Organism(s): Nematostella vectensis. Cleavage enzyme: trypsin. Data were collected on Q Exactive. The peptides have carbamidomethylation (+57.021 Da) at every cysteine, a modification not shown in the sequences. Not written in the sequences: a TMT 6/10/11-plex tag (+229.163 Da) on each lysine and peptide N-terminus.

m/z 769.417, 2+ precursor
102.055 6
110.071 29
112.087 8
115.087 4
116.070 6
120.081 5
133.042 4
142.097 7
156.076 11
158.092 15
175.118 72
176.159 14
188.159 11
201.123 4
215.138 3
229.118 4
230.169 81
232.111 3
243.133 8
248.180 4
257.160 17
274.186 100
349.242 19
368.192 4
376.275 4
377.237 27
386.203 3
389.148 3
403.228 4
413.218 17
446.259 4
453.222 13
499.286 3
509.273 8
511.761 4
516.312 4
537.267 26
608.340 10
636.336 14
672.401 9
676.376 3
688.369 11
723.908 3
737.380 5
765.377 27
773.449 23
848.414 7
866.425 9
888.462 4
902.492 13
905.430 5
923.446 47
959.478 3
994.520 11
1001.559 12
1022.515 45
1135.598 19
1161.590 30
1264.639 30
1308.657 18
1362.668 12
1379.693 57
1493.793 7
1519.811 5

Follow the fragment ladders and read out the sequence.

Charge 2+ and m/z 769.417 put the neutral mass of the precursor at 1536.819 Da.

The y series goes from the C-terminus, and its starting value is water plus a proton (19.018):
y1 175.118: +156.100 = R
y2 274.186: +99.068 = V
y3 403.228: +129.042 = E
y4 516.312: +113.084 = L/I
y(n) 672.401: +156.089 = possibly R, or G + V
y(n) 773.449: +101.048 = T
y(n) 902.492: +129.043 = a gap consistent with E
y(n) 1001.559: +99.067 = V
y(n) 1161.590: +160.031 = C(+57.02)
Whole peptide (MH+) minus the last y ion: 376.24 = F with the terminal +229.16

b-ion ladder, read starting at the N-terminus, from a single proton (1.007):
b1 377.237: +376.230 = F with the terminal +229.16
b2 537.267: +160.030 = C(+57.02)
b3 636.336: +99.069 = V
b4 765.377: +129.041 = a gap consistent with E
b5 866.425: +101.048 = T
b6 923.446: +57.021 = G
b7 1022.515: +99.069 = V
b8 1135.598: +113.083 = L/I
b9 1264.639: +129.041 = E
MH+ less water exceeds the last b ion by 255.18, corresponding to possibly R + V

These singly charged ions give only part of the sequence: FCV{129.041}TGVLEVR. L = Leu or Ile.

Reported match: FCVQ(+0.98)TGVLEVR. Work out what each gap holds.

Q(+0.98) weighs 129.043, for the gap of 129.041.
Peptide mass: 1536.817 Da (calculated).

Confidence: 0.99
Fragment matches: 175.118 y1 +R, 274.186 y2 +V, 403.228 y3 +E, 516.312 y4 +L, 672.401 y6 +GV, 773.449 y7 +T, 902.492 y8 +Q(+0.98), 1001.559 y9 +V, 1161.590 y10 +C, 377.237 b1 +F, 537.267 b2 +C, 636.336 b3 +V, 765.377 b4 +Q(+0.98), 866.425 b5 +T, 923.446 b6 +G, 1022.515 b7 +V, 1135.598 b8 +L, 1264.639 b9 +E, 158.092 y1-17, 257.160 y2-17, 386.203 y3-17, 499.286 y4-17, 848.414 b5-18, 905.430 b6-18, 349.242 a1, 509.273 a2, 608.340 a3, 737.380 a4, 994.520 a7, 201.123 internal-VQ(+0.98)-28, 215.138 internal-LE-28, 229.118 internal-VQ(+0.98), 243.133 internal-LE, 389.148 internal-CVQ(+0.98), 102.055 immonium E, 112.087 immonium R-17, 120.081 immonium F, 133.042 immonium C(cam), 230.169 whole tag